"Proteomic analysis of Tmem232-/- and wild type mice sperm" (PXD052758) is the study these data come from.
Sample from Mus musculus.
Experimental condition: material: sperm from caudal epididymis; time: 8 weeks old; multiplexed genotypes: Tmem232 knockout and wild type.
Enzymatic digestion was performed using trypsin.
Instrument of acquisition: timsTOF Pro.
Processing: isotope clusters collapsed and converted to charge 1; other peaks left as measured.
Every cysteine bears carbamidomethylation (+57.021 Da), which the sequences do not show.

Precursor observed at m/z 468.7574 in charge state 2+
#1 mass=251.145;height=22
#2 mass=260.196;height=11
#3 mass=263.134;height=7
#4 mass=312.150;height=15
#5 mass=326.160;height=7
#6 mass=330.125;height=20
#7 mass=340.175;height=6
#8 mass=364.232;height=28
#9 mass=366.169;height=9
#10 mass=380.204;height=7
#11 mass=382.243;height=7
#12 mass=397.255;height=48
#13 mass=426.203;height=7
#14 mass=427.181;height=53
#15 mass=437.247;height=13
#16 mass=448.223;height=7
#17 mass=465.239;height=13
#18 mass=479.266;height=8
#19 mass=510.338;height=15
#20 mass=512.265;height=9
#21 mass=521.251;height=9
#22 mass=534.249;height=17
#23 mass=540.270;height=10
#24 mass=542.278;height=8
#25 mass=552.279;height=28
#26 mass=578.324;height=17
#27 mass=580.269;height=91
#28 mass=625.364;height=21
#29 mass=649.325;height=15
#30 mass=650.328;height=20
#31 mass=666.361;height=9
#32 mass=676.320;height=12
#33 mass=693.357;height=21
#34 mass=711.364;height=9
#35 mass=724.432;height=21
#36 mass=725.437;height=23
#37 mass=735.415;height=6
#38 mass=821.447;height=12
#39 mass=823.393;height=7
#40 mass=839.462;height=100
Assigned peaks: [(260.196, "y2"), (397.255, "y3"), (510.338, "y4"), (625.364, "y5"), (724.432, "y6"), (839.462, "y7"), (427.181, "b4"), (540.270, "b5"), (821.447, "y7-H2O"), (364.232, "internal LHI")]
Candidate: PDVDLHIK [0.50]; PDVDLHLK [0.50]
Neutral mass: 935.500 Da